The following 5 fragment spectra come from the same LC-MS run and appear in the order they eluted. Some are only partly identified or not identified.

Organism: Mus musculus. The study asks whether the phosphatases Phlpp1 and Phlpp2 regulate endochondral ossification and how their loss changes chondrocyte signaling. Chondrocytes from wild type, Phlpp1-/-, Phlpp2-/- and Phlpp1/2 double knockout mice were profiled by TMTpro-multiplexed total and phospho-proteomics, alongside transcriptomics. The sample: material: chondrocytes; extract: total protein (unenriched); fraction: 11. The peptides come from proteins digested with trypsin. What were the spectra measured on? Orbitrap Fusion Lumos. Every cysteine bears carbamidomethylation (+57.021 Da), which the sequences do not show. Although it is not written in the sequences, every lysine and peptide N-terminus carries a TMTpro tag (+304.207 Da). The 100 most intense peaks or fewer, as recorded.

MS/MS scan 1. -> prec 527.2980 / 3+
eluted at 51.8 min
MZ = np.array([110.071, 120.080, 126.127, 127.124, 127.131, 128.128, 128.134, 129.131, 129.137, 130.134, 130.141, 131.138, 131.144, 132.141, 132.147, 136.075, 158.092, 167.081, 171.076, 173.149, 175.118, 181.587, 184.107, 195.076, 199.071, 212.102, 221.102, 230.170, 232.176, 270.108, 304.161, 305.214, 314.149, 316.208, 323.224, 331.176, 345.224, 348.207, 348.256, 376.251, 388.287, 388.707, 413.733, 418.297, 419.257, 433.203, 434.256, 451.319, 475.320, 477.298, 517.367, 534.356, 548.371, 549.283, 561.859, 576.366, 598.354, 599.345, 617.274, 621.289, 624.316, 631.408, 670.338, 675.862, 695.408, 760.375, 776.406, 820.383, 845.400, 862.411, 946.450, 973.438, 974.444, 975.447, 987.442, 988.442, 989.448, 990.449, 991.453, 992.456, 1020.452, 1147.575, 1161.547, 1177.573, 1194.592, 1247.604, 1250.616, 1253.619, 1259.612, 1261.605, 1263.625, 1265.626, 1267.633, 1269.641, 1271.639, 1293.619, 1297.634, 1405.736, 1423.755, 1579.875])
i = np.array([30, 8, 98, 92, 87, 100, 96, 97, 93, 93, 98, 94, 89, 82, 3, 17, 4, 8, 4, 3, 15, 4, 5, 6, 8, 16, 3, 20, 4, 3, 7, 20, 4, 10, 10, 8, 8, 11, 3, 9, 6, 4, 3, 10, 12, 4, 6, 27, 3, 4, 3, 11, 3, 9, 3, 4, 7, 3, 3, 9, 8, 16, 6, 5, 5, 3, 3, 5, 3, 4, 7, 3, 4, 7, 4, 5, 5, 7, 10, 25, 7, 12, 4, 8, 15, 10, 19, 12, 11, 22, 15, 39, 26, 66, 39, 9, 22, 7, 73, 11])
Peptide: ATVVESSEK with a sodium ion in place of a proton (+21.982 Da); the site is not settled (25%)
Annotated peaks:
- 451.32: y(1)+ +K
- 776.41: y(4)+ +SSE[+21.9819]
- 388.71: y(4)++
- 376.25: b(1)+ +A
- 477.30: b(2)+ +T
- 576.37: b(3)+ +V
- 348.26: a(1)+
- 548.37: a(3)+
- 1579.88: precursor+
- 305.21: cleaved tag
- 126.13: reporter
- 127.12: reporter
- 127.13: reporter
- 128.13: reporter
- 128.13: reporter
- 129.13: reporter
- 129.14: reporter
- 130.13: reporter
- 130.14: reporter
- 131.14: reporter
- 131.14: reporter
- 132.14: reporter
- 132.15: reporter

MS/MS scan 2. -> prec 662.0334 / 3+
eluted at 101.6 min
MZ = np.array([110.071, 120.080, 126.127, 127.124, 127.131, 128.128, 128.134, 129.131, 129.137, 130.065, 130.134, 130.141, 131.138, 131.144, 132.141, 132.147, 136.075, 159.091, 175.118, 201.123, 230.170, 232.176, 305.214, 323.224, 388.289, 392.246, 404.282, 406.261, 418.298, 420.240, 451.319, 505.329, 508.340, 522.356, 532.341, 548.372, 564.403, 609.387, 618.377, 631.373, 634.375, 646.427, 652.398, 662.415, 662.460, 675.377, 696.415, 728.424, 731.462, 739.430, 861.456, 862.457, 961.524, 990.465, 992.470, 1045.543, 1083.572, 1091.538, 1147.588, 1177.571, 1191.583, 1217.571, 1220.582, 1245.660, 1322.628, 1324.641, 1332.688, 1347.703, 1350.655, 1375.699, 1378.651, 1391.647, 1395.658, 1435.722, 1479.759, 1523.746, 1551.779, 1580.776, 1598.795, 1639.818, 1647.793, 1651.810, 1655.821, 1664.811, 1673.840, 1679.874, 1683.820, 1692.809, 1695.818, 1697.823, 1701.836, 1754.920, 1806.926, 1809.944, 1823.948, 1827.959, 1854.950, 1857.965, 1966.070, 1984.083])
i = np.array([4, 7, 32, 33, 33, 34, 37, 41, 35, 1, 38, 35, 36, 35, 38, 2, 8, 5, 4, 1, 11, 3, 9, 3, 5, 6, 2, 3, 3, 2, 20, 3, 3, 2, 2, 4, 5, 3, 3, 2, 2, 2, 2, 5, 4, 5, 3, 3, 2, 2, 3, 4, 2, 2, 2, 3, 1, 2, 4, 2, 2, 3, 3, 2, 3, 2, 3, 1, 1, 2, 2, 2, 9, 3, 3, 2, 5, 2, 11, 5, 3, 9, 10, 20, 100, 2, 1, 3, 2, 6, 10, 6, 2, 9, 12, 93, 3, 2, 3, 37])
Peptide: SLFSSIGEVESAK with a sodium ion in place of a proton (+21.982 Da); the site is not settled (40%)
Annotated peaks:
- 451.32: y(1)+ +K
- 522.36: y(2)+ +A
- 609.39: y(3)+ +S
- 1045.54: y(7)+
- 1245.66: y(9)+ +SI
- 1332.69: y(10)+ +S
- 1479.76: y(11)+ +F
- 392.25: b(1)+ +S
- 505.33: b(2)+ +L
- 652.40: b(3)+ +F
- 739.43: b(4)+ +S
- 1375.70: b(10)+
- 1347.70: a(10)+
- 1984.08: precursor+
- 120.08: imm(F)
- 305.21: cleaved tag
- 126.13: reporter
- 127.12: reporter
- 127.13: reporter
- 128.13: reporter
- 128.13: reporter
- 129.13: reporter
- 129.14: reporter
- 130.13: reporter
- 130.14: reporter
- 131.14: reporter
- 131.14: reporter
- 132.14: reporter
- 132.15: reporter

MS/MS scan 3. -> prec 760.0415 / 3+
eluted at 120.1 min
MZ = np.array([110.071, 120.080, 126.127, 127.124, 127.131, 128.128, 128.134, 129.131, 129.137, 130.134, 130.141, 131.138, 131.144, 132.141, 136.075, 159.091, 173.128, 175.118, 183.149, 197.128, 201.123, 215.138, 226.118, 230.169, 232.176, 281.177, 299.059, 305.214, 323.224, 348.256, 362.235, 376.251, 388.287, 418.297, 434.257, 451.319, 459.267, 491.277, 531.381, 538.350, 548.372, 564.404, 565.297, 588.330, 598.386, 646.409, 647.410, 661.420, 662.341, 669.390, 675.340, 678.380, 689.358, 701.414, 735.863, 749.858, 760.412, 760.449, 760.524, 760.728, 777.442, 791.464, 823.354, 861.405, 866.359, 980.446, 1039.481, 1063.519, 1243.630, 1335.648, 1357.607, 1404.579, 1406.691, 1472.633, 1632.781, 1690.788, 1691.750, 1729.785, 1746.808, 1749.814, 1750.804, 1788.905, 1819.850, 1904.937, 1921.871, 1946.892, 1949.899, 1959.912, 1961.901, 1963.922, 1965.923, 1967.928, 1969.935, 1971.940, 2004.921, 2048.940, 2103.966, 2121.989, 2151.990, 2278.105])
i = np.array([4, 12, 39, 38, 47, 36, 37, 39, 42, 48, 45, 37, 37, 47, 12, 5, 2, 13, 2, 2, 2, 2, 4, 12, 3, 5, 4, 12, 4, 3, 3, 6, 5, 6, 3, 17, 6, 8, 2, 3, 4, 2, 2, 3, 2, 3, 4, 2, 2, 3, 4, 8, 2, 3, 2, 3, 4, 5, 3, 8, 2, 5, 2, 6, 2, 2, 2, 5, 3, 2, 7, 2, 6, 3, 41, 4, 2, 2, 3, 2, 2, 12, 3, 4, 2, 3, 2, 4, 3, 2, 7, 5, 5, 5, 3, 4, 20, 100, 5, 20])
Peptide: unidentified

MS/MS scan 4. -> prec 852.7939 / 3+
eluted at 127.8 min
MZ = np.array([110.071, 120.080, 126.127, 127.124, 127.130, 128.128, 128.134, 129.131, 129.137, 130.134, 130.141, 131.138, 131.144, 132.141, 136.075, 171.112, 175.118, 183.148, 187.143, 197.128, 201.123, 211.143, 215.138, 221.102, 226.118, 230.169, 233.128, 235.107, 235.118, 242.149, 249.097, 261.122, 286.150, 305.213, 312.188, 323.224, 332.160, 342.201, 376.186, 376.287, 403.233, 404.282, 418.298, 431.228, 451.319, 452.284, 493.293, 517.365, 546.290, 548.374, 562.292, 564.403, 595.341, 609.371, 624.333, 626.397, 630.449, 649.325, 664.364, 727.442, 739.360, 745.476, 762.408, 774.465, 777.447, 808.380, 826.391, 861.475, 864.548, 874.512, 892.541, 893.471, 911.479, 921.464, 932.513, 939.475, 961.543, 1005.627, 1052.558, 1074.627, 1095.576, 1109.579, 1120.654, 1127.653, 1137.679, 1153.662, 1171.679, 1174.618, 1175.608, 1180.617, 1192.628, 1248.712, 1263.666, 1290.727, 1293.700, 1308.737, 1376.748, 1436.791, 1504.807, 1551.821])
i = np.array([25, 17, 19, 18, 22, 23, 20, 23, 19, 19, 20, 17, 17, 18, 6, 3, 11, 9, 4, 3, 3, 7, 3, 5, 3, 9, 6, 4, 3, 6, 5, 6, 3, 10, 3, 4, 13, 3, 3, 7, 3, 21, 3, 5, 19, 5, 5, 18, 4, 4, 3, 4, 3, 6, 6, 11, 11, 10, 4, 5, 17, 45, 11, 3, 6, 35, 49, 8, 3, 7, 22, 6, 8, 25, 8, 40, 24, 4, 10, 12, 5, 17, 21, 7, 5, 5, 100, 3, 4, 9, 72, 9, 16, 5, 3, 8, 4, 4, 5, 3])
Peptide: STMDSILGALAPYAVLSSSNVR (99%)
Cleavage: one end was not made by the enzyme | Order not fixed by the main ion series: S1-T2, S18-V21
Annotated peaks:
- 175.12: y(1)+ +R
- 562.29: y(5)+
- 649.33: y(6)+ +S
- 762.41: y(7)+ +L
- 861.48: y(8)+ +V
- 932.51: y(9)+ +A
- 1095.58: y(10)+ +Y
- 1192.63: y(11)+ +P
- 1263.67: y(12)+ +A
- 1376.75: y(13)+ +L
- 1504.81: y(15)+ +GA
- 493.29: b(2)+ +ST
- 624.33: b(3)+ +M
- 739.36: b(4)+ +D
- 826.39: b(5)+ +S
- 939.48: b(6)+ +I
- 1052.56: b(7)+ +L
- 1109.58: b(8)+ +G
- 1180.62: b(9)+ +A
- 1293.70: b(10)+ +L
- 1174.62: y(11)-H2O+
- 1175.61: y(11)-NH3+
- 808.38: b(5)-H2O+
- 921.46: b(6)-H2O+
- 911.48: a(6)+
- 242.15: internal LGA
- 332.16: internal APY
- 431.23: internal PYAV
- 136.08: imm(Y)
- 305.21: cleaved tag
- 126.13: reporter
- 127.12: reporter
- 127.13: reporter
- 128.13: reporter
- 128.13: reporter
- 129.13: reporter
- 129.14: reporter
- 130.13: reporter
- 130.14: reporter
- 131.14: reporter
- 131.14: reporter
- 132.14: reporter

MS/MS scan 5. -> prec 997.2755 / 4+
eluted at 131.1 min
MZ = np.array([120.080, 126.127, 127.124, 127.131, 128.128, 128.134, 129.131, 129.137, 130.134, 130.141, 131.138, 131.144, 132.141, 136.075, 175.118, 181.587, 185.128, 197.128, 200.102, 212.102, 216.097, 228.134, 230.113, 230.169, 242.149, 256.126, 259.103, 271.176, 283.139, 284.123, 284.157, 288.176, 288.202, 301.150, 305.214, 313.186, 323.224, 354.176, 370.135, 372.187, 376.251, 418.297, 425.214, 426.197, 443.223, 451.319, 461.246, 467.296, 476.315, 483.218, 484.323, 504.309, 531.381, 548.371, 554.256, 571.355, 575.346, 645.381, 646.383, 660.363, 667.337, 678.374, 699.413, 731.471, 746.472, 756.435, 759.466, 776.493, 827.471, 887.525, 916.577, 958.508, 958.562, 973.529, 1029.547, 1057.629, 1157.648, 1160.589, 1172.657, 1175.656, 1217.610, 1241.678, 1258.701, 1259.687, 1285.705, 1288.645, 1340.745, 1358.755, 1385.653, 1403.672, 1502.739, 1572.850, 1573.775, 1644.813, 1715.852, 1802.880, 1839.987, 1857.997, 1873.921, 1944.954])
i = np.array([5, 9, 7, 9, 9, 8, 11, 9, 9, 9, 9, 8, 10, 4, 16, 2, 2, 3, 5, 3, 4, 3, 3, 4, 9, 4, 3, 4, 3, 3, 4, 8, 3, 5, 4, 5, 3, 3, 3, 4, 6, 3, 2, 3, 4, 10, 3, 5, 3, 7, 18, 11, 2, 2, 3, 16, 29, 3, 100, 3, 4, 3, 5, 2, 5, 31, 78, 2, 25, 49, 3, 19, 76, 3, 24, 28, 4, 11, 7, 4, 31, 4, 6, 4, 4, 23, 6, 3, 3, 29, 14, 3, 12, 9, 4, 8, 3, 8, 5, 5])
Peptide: AQAALQAVN[+0.9840]SVQSGNLALAASAAAVDAGMAMAGQSPVLR (90%) / AQAALQAVNSVQSGN[+0.9840]LALAASAAAVDAGMAMAGQSPVLR (5%)
The peaks do not settle the modification site.
Order not fixed by the main ion series: Q12-L16, A17-L18, P36-V37
Annotated peaks, taking the likeliest candidate:
- 175.12: y(1)+ +R
- 288.20: y(2)+ +L
- 484.32: y(4)+ +PV
- 571.36: y(5)+ +S
- 699.41: y(6)+ +Q
- 756.44: y(7)+ +G
- 827.47: y(8)+ +A
- 958.51: y(9)+ +M
- 1029.55: y(10)+ +A
- 1160.59: y(11)+ +M
- 1217.61: y(12)+ +G
- 1288.65: y(13)+ +A
- 1403.67: y(14)+ +D
- 1502.74: y(15)+ +V
- 1573.78: y(16)+ +A
- 1644.81: y(17)+ +A
- 1715.85: y(18)+ +A
- 1802.88: y(19)+ +S
- 1873.92: y(20)+ +A
- 1944.95: y(21)+ +A
- 376.25: b(1)+ +A
- 504.31: b(2)+ +Q
- 575.35: b(3)+ +A
- 646.38: b(4)+ +A
- 759.47: b(5)+ +L
- 887.53: b(6)+ +Q
- 958.56: b(7)+ +A
- 1057.63: b(8)+ +V
- 1172.66: b(9)+ +N[+0.9840]
- 1259.69: b(10)+ +S
- 1358.76: b(11)+ +V
- 1858.00: b(16)+
- 271.18: y(2)-NH3+
- 467.30: y(4)-NH3+
- 1385.65: y(14)-H2O+
- 1241.68: b(10)-H2O+
- 1340.75: b(11)-H2O+
- 1839.99: b(16)-H2O+
- 476.32: a(2)+
- 731.47: a(5)+
- 185.13: internal AL
- 197.13: internal PV
- 200.10: internal QA
- 212.10: internal AAS-H2O
- 216.10: internal QS
- 228.13: internal VQ
- 230.11: internal AAS
- 242.15: internal LQ
- 259.10: internal SGN
- 284.16: internal SPV
- 301.15: internal AASA
- 313.19: internal ALQ
- 372.19: internal VQSG
- 305.21: cleaved tag
- 126.13: reporter
- 127.12: reporter
- 127.13: reporter
- 128.13: reporter
- 128.13: reporter
- 129.13: reporter
- 129.14: reporter
- 130.13: reporter
- 130.14: reporter
- 131.14: reporter
- 131.14: reporter
- 132.14: reporter